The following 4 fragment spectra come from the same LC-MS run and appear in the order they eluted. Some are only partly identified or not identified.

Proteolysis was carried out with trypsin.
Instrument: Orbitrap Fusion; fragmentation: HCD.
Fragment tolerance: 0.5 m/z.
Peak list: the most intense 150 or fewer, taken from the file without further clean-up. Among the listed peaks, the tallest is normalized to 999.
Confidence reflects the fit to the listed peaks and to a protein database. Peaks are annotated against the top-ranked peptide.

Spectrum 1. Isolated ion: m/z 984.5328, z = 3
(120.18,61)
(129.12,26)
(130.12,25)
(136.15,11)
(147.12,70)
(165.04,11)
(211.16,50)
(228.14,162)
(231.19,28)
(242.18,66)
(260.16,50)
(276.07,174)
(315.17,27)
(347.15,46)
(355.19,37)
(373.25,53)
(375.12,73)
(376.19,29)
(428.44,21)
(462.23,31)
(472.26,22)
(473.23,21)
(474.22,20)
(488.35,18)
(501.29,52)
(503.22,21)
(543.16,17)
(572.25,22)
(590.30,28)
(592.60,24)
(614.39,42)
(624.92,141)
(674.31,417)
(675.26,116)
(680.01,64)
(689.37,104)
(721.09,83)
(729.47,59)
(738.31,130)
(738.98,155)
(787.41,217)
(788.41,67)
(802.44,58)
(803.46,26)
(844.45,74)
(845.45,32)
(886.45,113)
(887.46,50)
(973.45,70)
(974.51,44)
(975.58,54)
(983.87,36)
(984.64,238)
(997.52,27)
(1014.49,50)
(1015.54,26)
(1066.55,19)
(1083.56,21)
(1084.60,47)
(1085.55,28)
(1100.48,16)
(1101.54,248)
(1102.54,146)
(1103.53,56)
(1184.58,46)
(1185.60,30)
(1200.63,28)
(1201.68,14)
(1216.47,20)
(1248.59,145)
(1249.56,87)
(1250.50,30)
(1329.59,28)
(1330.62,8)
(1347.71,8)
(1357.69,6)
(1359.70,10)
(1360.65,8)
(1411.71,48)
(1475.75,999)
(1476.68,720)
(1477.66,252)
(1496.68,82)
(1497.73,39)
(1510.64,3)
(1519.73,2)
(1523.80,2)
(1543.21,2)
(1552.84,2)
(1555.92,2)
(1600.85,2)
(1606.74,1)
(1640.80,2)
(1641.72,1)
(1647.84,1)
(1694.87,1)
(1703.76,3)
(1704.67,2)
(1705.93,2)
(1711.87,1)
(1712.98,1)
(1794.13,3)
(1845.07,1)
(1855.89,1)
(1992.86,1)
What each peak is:
ion	m/z
y11	1496.68
b5	590.30
b6 +V	689.37
b7 +I	802.44
b12	1357.69
b2-H2O	211.16
b5-H2O	572.25
b10-NH3	1083.56
b19-H2O^2	1101.54
imm. F	120.18
b7 13C	803.46
y11 13C	1497.73
Sequence: DLFDVVIVQAEKPNFFNDKRRPFR selected as M+1
Chance of being right: 75%
Competing matches: something else (confidence 25%)

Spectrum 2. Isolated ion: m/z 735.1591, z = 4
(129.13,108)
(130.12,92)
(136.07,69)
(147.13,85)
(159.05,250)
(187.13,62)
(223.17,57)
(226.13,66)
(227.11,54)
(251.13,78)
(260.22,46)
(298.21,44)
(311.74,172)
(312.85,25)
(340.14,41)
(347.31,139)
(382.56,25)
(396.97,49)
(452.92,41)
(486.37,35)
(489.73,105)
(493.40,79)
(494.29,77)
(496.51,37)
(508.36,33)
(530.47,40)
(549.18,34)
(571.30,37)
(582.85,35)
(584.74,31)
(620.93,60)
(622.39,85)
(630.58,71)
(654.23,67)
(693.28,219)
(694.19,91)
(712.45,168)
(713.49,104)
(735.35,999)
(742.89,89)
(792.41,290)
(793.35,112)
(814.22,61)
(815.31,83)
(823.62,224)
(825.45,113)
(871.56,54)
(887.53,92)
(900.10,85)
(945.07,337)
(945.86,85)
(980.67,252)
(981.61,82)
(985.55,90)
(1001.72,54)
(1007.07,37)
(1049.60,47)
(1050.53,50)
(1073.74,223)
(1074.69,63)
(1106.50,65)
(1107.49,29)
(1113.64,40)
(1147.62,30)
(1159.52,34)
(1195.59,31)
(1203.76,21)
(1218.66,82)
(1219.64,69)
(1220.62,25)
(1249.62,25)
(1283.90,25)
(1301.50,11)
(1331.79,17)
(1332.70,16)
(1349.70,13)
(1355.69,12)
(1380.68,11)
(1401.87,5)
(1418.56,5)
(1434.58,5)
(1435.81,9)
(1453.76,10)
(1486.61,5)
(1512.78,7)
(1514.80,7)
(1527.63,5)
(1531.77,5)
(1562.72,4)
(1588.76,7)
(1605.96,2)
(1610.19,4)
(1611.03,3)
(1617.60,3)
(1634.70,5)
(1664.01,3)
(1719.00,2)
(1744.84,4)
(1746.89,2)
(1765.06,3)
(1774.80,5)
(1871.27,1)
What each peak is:
ion	m/z
y1 +K	147.13
y2 +L	260.22
y3^2 +L	187.13
y4 +L	486.37
y6 +PE	712.45
y7 +L	825.45
y9 +PK	1050.53
y10^2 +N	582.85
y12 +SE	1380.68
y14 +HA	1588.76
y14^3	530.47
y15^2 +G	823.62
y17^2 +GW	945.07
y17^3	630.58
y18^2 +A	980.67
y18^3	654.23
y19^2 +W	1073.74
b2 +[Formyl]-RI	298.21
b5 +PVQ	622.39
b5^2	311.74
b6 +A	693.28
b6^2	347.31
b7 +V	792.41
b7^2	396.97
b8^2 +W	489.73
b9 +A	1049.60
b10 +G	1106.50
b12 +WG	1349.70
b13^3 +H	496.51
b15^3 +AS	549.18
b16^2 +E	887.53
b20^2	1113.64
b20^3	742.89
y1-H2O	129.13
y10-NH3	1147.62
b12-H2O	1331.79
imm. W	159.05
b6 13C	694.19
b7 13C	793.35
b10 13C	1107.49
b12-H2O 13C	1332.70
Sequence: [Formyl]-RIPVQAVWAGWGHASENPKLPELLLK
Chance of being right: 55%
Competing matches: something else (confidence 45%)

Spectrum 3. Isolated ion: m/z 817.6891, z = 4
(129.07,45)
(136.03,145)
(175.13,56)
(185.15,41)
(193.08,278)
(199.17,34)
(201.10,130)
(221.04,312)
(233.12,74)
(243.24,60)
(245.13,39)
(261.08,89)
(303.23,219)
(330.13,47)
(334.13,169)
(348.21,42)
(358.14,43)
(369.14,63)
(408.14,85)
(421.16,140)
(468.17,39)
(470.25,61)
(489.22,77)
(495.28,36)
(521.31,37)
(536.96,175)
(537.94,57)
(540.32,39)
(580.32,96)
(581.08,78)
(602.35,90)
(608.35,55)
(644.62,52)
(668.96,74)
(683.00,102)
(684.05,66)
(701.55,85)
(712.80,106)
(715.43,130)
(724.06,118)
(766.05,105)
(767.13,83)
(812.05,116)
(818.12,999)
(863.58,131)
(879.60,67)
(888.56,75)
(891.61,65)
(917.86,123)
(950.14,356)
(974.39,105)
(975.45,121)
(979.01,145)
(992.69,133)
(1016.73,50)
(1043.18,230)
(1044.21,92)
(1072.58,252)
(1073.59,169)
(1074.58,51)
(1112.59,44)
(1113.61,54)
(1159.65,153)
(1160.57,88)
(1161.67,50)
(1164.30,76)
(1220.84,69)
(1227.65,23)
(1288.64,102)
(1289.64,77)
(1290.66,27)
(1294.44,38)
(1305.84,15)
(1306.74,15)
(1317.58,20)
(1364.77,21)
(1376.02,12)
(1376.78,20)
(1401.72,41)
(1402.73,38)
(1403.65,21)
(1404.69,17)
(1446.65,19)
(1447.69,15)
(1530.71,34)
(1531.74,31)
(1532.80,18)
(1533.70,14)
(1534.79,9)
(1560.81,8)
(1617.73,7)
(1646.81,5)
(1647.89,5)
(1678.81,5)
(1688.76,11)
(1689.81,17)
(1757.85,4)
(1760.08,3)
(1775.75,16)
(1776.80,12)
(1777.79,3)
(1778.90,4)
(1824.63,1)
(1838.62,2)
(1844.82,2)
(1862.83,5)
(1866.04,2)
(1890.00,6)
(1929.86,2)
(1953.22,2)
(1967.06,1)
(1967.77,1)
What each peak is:
ion	m/z
y2 +K[Formyl]K	303.23
y4 +AD	489.22
y4^2	245.13
y5 +L	602.35
y6 +L	715.43
y6^2	358.14
y8 +FI	975.45
y9 +P	1072.58
y9^2	536.96
y10 +S	1159.65
y10^2	580.32
y11 +E	1288.64
y12 +L	1401.72
y12^2	701.55
y13 +E	1530.71
y13^2	766.05
y16 +GAV	1757.85
y16^2	879.60
y19^2 +PET	1043.18
y21^2 +NK	1164.30
y23^2 +FI	1294.44
y24^2 +Y	1376.02
y24^3	917.86
y25^3 +P	950.14
y26^3 +S	979.01
y27^3 +L	1016.73
b2 +GY	221.04
b3 +L	334.13
b4 +S	421.16
y1-H2O	129.07
a2	193.08
imm. Y	136.03
y9 13C	1073.59
y10 13C	1160.57
y11 13C	1289.64
y12 13C	1402.73
y13 13C	1531.74
Sequence: GYLSPYFINKPETGAVELESPFILLADK[Formyl]K
Chance of being right: 85%
Competing matches: something else (confidence 15%)

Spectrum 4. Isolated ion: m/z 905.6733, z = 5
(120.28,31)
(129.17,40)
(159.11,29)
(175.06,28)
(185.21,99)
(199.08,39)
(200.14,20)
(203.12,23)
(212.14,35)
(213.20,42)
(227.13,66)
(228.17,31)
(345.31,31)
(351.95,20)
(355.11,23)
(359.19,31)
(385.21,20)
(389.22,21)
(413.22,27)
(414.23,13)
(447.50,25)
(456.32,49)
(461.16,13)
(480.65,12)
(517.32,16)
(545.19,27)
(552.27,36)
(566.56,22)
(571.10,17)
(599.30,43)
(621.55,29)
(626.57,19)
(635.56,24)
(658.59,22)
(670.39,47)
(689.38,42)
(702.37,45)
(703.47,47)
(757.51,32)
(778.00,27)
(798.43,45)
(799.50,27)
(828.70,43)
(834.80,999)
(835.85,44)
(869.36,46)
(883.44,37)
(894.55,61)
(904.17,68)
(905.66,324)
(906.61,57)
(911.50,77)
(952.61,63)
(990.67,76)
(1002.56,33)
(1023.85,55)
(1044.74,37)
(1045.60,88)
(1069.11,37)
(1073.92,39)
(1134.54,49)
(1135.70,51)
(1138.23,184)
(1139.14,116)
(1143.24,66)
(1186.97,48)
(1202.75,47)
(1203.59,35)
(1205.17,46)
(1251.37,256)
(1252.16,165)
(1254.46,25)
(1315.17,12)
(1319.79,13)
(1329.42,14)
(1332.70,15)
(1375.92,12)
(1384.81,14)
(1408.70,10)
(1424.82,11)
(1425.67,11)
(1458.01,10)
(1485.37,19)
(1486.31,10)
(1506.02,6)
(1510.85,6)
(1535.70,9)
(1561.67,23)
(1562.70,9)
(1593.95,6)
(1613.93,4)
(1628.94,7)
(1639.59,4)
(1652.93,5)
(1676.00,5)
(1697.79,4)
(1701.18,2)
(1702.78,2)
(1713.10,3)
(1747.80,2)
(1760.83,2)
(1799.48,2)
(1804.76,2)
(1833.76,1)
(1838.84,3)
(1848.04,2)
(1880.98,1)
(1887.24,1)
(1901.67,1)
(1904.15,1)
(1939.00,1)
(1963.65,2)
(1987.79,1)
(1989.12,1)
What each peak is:
ion	m/z
y1 +R	175.06
y3 +LT	389.22
y4 +Y	552.27
y5 +H	689.38
y8 +EAL	1002.56
y13	1561.67
y20^2	1135.70
y20^3	757.51
y31^3	1205.17
b5	599.30
b6 +A	670.39
b7 +K	798.43
b8 +I	911.50
b8^2	456.32
b11^2 +PNF	635.56
b13^2 +WV	778.00
b16^2 +TTF	952.61
b2-NH3	227.13
b3-H2O	355.11
a1	129.17
imm. F	120.28
imm. W	159.11
b7 13C	799.50
y13 13C	1562.70
Sequence: RSELIAKIPNFWVTTFVNHPQVSALLGEEDEEALHYLTR selected as M+1
Chance of being right: 75%
Competing matches: RSELIAKIPNFWVTTFVN[Deamidated]HPQVSALLGEEDEEALHYLTR (confidence 10%); something else (confidence 15%)